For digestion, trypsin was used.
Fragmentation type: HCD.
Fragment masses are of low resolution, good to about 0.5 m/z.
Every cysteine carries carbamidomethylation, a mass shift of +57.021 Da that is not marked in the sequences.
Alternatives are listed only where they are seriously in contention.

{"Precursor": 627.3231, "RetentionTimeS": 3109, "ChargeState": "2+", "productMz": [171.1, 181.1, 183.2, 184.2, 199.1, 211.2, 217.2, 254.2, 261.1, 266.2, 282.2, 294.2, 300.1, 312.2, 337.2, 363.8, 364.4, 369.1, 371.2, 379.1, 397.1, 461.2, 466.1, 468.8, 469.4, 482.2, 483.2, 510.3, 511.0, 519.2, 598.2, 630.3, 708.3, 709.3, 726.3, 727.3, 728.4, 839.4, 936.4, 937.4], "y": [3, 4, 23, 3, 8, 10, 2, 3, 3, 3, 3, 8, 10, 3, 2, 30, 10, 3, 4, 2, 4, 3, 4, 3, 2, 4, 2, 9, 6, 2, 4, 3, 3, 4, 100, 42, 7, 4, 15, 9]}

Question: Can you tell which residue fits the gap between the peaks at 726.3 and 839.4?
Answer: The peaks are 113.1 apart, matching leucine or isoleucine (L/I) with residue mass 113.1.

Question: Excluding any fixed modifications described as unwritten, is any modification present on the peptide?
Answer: No modifications to list.

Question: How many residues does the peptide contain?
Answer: Residue count: 12.

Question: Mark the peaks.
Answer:
b2-H2O+: 199.1
b2+: 217.2
y2+: 261.1
b3-H2O+: 300.1
y7++: 363.8
b4-H2O+: 397.1
y4+: 461.2
y9++: 468.8
b5-H2O+: 510.3
y10++: 519.2
y7-H2O+: 708.3
y7-NH3+: 709.3
y7+: 726.3
y7+ isotope: 727.3
y8+: 839.4
y9+: 936.4
y9+ isotope: 937.4

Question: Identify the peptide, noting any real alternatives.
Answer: ESTPIPPAAENK (99%)

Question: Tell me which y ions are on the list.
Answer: y2, y4, y7, y8, y9 and y10.

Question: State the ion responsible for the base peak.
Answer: For m/z 726.3, the assignment is y7+: the last 7 residues (PPAAENK), charge 1+.